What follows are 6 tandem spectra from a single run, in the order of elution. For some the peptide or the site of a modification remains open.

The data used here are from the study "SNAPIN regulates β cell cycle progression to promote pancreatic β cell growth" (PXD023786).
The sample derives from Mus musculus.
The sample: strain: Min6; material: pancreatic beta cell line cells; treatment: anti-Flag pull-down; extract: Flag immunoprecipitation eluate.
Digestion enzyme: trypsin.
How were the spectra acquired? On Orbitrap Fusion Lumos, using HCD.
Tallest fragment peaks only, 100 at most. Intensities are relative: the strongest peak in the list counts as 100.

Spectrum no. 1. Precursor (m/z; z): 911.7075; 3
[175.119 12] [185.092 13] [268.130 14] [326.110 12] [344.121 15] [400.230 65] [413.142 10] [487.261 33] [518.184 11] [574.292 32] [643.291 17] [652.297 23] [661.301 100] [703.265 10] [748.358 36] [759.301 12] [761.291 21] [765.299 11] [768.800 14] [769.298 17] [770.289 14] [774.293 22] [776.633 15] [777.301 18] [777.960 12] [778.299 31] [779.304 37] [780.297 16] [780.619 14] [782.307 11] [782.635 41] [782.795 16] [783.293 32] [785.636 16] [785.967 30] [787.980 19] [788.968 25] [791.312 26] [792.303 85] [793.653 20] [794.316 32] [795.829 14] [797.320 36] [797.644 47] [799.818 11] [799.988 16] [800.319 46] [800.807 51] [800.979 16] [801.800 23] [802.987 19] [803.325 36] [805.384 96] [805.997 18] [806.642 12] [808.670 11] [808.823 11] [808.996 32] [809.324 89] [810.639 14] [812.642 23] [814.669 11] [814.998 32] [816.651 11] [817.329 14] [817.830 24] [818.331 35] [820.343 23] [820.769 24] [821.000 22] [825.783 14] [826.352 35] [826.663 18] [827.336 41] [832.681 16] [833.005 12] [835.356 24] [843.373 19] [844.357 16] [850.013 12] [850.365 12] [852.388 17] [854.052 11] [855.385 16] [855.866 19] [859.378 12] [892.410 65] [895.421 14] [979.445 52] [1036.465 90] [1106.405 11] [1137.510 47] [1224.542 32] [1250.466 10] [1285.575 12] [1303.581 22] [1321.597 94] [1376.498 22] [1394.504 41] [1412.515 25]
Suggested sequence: GGGGN[Deamidated]SSSSGSGSGSGSGSPSTGSSGSSSSPGAR (0.85); another sequence or form (0.15)
PTMs: deamidation on N5
Monoisotopic mass: 2732.0990 Da
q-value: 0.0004
Explained peaks: y(1) 175.119 | y(4) 400.230 | y(5) 487.261 | y(6) 574.292 | y(8) 748.358 | y(9) 805.384 | y(10) 892.410 | y(11) 979.445 | y(12) 1036.465 | y(13) 1137.510 | y(14) 1224.542 | y(15) 1321.597 | y(15)^2+ 661.301 | b(5) 344.121 | b(7) 518.184 | b(19) 1412.515 | y(15)-H2O 1303.581 | y(15)-H2O^2+ 652.297 | b(5)-H2O 326.110 | b(6)-H2O 413.142 | b(15)-H2O 1106.405 | b(19)-H2O 1394.504

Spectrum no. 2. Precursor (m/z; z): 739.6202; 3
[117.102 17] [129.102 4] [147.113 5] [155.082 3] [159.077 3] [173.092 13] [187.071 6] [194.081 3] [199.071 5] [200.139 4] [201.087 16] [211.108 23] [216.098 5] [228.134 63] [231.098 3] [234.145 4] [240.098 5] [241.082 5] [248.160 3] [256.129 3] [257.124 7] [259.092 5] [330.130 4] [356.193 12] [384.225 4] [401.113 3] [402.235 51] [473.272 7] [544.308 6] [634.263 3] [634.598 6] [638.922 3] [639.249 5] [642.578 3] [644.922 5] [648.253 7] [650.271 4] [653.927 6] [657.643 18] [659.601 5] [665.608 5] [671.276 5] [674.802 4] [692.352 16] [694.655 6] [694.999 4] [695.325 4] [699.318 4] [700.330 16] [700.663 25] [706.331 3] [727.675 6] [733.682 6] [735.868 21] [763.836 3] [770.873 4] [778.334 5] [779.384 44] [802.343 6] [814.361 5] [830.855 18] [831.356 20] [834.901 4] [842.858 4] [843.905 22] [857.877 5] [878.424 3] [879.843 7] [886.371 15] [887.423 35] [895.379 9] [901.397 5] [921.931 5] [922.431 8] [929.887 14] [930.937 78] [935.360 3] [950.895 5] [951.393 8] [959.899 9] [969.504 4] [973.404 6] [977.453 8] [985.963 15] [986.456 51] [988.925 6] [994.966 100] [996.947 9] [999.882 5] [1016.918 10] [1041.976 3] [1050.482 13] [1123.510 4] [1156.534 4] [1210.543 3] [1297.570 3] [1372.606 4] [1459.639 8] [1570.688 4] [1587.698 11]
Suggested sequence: AEEEGGSEEEGSDRS[Phospho]PQESK (0.45); AEEEGGSEEEGSDRSPQES[Phospho]K (0.20); AEEEGGS[Phospho]EEEGSDRSPQESK (0.05); AEEEGGSEEEGS[Phospho]DRSPQESK (0.05); another sequence or form (0.25)
Explained peaks, assuming the first: y(1) 147.113 | y(2) 234.145 | y(11)^2+ 650.271 | y(16)^2+ 879.843 | b(2) 201.087 | b(3) 330.130 | y(1)-H2O 129.102 | y(13)-H3PO4 1459.639 | y(15)-H3PO4^2+ 802.343 | y(16)-H3PO4^2+ 830.855 | y(17)-H3PO4^2+ 895.379 | y(17)-H2O^2+ 935.360 | y(18)-H3PO4^2+ 959.899 | y(18)-H2O^2+ 999.882 | a(2) 173.092 | y(16)-H3PO4^2+ 13C 831.356

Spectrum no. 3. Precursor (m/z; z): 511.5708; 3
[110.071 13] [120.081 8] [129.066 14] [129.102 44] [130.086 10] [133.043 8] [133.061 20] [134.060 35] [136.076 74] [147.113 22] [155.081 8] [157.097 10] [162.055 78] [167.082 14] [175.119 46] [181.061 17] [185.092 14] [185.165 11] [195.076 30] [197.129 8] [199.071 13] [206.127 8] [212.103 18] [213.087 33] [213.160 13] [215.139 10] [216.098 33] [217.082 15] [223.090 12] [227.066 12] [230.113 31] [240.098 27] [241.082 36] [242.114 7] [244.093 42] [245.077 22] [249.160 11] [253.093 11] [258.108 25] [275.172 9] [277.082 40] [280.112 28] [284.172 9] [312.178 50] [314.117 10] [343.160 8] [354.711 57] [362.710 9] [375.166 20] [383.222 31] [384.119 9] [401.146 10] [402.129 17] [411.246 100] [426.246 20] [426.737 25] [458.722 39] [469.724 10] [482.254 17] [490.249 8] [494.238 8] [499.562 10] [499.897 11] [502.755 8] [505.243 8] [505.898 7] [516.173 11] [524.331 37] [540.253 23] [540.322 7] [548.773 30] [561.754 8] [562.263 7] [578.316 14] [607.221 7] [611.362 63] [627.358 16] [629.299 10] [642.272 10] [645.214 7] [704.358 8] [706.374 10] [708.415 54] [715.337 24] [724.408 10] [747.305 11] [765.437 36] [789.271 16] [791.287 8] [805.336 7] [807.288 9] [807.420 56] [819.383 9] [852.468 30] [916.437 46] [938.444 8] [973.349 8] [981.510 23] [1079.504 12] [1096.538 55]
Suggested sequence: unknown

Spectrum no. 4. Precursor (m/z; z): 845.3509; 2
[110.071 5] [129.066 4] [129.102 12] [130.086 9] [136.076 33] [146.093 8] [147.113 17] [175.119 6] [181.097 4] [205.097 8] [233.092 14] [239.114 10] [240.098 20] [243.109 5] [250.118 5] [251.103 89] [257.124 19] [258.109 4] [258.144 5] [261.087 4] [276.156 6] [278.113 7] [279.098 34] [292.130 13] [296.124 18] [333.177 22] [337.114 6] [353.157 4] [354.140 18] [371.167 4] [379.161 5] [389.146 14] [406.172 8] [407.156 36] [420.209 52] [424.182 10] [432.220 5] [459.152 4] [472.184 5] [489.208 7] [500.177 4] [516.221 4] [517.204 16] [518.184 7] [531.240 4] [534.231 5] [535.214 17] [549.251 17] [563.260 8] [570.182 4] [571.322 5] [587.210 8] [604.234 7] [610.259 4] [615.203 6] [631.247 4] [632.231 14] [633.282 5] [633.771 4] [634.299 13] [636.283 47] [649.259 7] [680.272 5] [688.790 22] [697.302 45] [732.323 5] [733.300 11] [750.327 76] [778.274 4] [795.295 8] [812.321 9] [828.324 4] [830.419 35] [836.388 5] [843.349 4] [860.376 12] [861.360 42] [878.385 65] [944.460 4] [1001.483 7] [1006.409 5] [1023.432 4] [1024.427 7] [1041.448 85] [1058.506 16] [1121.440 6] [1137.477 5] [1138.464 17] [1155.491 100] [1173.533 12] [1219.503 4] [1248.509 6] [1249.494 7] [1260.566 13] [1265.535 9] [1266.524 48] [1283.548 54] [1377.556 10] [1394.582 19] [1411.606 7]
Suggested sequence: N[Deamidated]YQQNYQNSESGEK (0.99)
PTMs: deamidation on N1
Monoisotopic mass: 1688.6914 Da
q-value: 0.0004
Explained peaks: y(1) 147.113 | y(2) 276.156 | y(3) 333.177 | y(4) 420.209 | y(5) 549.251 | y(6) 636.283 | y(7) 750.327 | y(8) 878.385 | y(9) 1041.448 | y(10) 1155.491 | y(11) 1283.548 | y(12) 1411.606 | b(2) 279.098 | b(3) 407.156 | b(4) 535.214 | b(5) 649.259 | b(6) 812.321 | y(1)-H2O 129.102 | y(1)-NH3 130.086 | y(2)-H2O 258.144 | y(5)-H2O 531.240 | y(7)-H2O 732.323 | y(7)-NH3 733.300 | y(8)-H2O 860.376 | y(8)-NH3 861.360 | y(9)-H2O 1023.432 | y(9)-NH3 1024.427 | y(10)-H2O 1137.477 | y(10)-NH3 1138.464 | y(11)-H2O 1265.535 | y(11)-NH3 1266.524 | y(11)-NH3^2+ 633.771 | y(12)-NH3 1394.582 | y(12)-H2O^2+ 697.302 | b(2)-H2O 261.087 | b(3)-H2O 389.146 | b(4)-H2O 517.204 | b(4)-NH3 518.184 | b(5)-H2O 631.247 | b(5)-NH3 632.231 | b(6)-NH3 795.295 | a(2) 251.103 | a(3) 379.161 | int QN 243.109 | int NY-CO 250.118 | int QQ 257.124 | int NY 278.113 | int YQ 292.130 | int QQN 371.167 | int QNY 406.172 | int YQQN 534.231 | imm(Y) 136.076

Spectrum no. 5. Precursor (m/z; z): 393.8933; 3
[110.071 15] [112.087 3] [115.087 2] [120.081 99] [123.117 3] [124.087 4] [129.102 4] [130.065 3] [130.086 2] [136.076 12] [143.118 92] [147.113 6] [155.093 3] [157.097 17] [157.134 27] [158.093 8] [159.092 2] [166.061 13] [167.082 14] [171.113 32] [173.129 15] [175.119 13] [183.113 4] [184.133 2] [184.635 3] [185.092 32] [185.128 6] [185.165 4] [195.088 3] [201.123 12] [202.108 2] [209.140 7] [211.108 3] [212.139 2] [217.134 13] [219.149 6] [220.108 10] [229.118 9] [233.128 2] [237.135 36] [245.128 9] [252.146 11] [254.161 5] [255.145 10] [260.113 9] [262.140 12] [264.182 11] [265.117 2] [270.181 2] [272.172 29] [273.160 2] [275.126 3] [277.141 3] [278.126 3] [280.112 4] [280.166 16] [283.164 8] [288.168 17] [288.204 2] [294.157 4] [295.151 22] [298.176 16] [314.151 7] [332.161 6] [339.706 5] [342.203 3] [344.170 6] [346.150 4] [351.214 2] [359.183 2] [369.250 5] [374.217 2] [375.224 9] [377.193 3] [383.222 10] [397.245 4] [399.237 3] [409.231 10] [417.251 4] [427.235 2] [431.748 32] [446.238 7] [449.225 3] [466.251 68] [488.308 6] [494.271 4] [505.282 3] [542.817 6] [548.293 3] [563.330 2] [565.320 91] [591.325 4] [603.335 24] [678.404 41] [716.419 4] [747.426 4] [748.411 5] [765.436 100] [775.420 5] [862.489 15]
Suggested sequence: AVFPSIVGHPR (0.75); another sequence or form (0.25)
Explained peaks: y(1) 175.119 | y(2) 272.172 | y(3) 409.231 | y(4) 466.251 | y(5) 565.320 | y(5)^2+ 283.164 | y(6) 678.404 | y(6)^2+ 339.706 | y(7) 765.436 | y(7)^2+ 383.222 | y(8) 862.489 | y(8)^2+ 431.748 | y(8)^3+ 288.168 | y(9)^2+ 505.282 | b(2) 171.113 | y(1)-NH3 158.093 | y(2)-H2O 254.161 | y(2)-NH3 255.145 | y(4)-NH3 449.225 | y(5)-NH3 548.293 | y(7)-H2O 747.426 | y(7)-NH3 748.411 | y(7)-H2O^2+ 374.217 | b(10)-H2O^2+ 494.271 | a(2) 143.118 | int VG-CO 129.102 | int VG 157.097 | int PS-H2O 167.082 | int SI-CO 173.129 | int SI-H2O 183.113 | int PS 185.092 | int GH 195.088 | int SI 201.123 | int FP-CO 217.134 | int FP 245.128 | int IVG 270.181 | int PSI-H2O 280.166 | int VGH 294.157 | int PSI 298.176 | int FPS-H2O 314.151 | int FPS 332.161 | int PSIV 397.245 | int PSIVGH 591.325 | imm(H) 110.071 | imm(R-NH3) 112.087 | imm(F) 120.081

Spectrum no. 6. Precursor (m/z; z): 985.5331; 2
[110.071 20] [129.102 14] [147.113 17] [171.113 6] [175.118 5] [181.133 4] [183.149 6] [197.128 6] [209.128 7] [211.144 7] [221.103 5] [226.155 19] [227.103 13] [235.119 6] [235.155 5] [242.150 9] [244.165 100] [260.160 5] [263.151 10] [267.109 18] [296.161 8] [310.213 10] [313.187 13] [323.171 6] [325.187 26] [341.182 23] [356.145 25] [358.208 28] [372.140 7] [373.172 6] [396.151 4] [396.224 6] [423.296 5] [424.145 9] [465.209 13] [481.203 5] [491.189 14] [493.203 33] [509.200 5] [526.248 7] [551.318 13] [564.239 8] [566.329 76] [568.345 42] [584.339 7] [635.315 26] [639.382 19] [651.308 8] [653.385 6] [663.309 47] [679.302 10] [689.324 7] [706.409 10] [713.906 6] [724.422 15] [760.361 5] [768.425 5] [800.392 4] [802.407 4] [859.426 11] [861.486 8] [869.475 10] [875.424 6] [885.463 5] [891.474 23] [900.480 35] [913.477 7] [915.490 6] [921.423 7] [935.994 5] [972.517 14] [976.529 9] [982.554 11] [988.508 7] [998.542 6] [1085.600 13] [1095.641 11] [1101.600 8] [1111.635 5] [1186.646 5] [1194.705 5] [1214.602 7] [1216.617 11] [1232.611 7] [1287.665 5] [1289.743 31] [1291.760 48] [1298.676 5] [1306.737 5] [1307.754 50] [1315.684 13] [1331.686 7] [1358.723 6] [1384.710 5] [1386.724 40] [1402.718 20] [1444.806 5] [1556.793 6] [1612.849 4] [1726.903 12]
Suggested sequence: VAPEEHP[Oxidation]VLLTEAPLNPK (0.70); another sequence or form (0.30)
Explained peaks: y(1) 147.113 | y(2) 244.165 | y(3) 358.208 | y(5) 568.345 | y(6) 639.382 | y(7) 768.425 | y(8) 869.475 | y(9) 982.554 | y(10) 1095.641 | y(11) 1194.705 | y(12) 1307.754 | y(13) 1444.806 | y(16)^2+ 900.480 | y(17)^2+ 935.994 | b(2) 171.113 | b(5) 526.248 | b(6) 663.309 | b(8) 875.424 | b(9) 988.508 | b(10) 1101.600 | b(12) 1331.686 | b(13) 1402.718 | b(15) 1612.849 | b(16) 1726.903 | y(1)-H2O 129.102 | y(2)-H2O 226.155 | y(3)-NH3 341.182 | y(5)-NH3 551.318 | y(12)-H2O 1289.743 | y(13)-H2O^2+ 713.906 | y(16)-H2O^2+ 891.474 | b(13)-H2O 1384.710 | a(6) 635.315 | parent-H2O^2+ 976.529 | int PL-CO 183.149 | int PL 211.144 | int PE 227.103 | int EH 267.109 | int PLN 325.187 | int PEE 356.145 | int EEH 396.151 | int APLN 396.224 | int PEEH 493.203 | int EEHP[Oxidation] 509.200 | imm(H) 110.071